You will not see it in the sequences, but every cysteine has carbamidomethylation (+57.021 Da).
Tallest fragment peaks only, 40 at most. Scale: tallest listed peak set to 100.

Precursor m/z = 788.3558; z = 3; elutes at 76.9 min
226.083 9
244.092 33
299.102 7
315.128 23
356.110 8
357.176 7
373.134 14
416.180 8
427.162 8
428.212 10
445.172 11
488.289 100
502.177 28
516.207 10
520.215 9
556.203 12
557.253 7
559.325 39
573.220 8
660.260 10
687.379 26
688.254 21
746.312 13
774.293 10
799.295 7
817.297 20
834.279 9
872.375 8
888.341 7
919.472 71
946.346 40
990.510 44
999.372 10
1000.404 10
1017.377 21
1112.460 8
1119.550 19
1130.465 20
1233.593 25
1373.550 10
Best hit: DQEEWEEAINEAMTQAPLMK (99%)
Monoisotopic mass: 2362.0457 Da
Intensity explained: 86%
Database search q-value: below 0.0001
Order taken from the database: D1-Q2, M13-T14, P17-K20
Peaks accounted for:
y4 488.289
y8 919.472
y9 990.510
b7 946.346
y5 559.325
b2 244.092
b4 502.177
y6 687.379
y11 1233.593
internal-NEA 315.128
b5 688.254
b8 1017.377
b9 1130.465
b6 817.297
y10 1119.550
b3 373.134
internal-EEW 445.172
internal-EAIN 428.212
internal-WEEA 516.207
a5 660.260
b8-18 999.372
b11 1373.550
b2-18 226.083
b9-18 1112.460
b3-17 356.110
internal-EEW-18 427.162
internal-INE 357.176
b6-18 799.295

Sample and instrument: The sample was sourced from Arabidopsis thaliana. GS-tagged KNL2 was affinity-purified on IgG magnetic beads from PSB-D cell extracts, separated by SDS-PAGE, and the gel lanes were sliced and digested in-gel with trypsin. Peptides were run on a C18 nanoLC coupled to a maXis plus UHR-QTOF with DDA and CID. Sample details: extract: IgG bead affinity purification, in-gel tryptic digest. Proteins were cut into peptides with trypsin. Instrument of acquisition: maXis.